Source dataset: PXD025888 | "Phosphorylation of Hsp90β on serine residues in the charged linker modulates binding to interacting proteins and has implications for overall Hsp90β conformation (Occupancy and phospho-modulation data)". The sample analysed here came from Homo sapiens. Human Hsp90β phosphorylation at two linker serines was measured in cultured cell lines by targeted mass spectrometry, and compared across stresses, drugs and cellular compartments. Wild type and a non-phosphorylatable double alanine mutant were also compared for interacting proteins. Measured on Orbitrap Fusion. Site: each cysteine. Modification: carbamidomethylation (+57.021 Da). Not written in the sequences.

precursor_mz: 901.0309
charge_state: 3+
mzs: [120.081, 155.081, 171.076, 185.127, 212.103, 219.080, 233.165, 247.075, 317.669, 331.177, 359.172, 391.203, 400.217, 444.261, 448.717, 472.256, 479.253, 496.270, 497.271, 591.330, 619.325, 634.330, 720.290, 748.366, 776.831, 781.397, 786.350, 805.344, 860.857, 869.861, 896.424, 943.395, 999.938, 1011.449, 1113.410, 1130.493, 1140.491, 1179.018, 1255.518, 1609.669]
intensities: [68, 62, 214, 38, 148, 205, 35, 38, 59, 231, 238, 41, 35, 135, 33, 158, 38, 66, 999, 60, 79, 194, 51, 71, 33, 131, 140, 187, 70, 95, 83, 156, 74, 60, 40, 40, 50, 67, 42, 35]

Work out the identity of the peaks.
185.127 [y1], 400.217 [y3], 497.271 [y4], 634.330 [y5], 317.669 [y5++], 781.397 [y6], 391.203 [y6++], 896.424 [y7], 448.717 [y7++], 1011.449 [y8], 1140.491 [y9], 1255.518 [y10], 247.075 [b2], 479.253 [y4-H2O], 720.290 [y12-H3PO4++], 776.831 [y13-H3PO4++], 1609.669 [y14-H3PO4], 805.344 [y14-H3PO4++], 869.861 [y15-H3PO4++], 943.395 [y16-H3PO4++], 999.938 [y17-H3PO4++], 1130.493 [y20-H3PO4++], 1179.018 [y21-H3PO4++], 219.080 [a2], 155.081 [int. PG], 212.103 [int. PN], 359.172 [int. PGGF], 472.256 [int. PGGFL], 619.325 [int. PGGFLF], 120.081 [immonium F]

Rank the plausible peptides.
DMPGGFLFEGLS(ph)DDEDDFHPNTR(+10)
Match confidence: secure, 99%

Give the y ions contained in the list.
y1, y3, y4, y5, y6, y7, y8, y9 and y10.

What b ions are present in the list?
b2.